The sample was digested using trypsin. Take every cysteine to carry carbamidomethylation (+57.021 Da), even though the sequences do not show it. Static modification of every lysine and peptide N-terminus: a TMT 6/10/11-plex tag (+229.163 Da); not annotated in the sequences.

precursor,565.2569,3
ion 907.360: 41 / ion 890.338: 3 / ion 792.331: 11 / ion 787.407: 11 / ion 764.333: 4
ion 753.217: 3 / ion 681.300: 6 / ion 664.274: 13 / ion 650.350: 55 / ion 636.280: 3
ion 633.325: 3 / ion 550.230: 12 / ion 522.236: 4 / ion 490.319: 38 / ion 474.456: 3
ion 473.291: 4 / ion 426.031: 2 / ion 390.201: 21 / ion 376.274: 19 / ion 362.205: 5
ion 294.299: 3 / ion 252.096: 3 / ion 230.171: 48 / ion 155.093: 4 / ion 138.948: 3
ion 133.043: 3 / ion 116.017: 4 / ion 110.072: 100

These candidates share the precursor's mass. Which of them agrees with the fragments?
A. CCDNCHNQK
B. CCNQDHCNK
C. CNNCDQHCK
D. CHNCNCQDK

Option: B; peptide: CCNQDHCNK. b and y ions matched in the spectrum: 3 for A, 9 for B, 2 for C and 2 for D.

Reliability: 99%
Ion assignments:
376.274  y1
490.319  y2
650.350  y3
787.407  y4
390.201  b1
550.230  b2
664.274  b3
792.331  b4
907.360  b5
473.291  y2-NH3
633.325  y3-NH3
890.338  b5-NH3
362.205  a1
522.236  a2
636.280  a3
764.333  a4
110.072  H immonium
133.043  C(cam) immonium
230.171  cleaved tag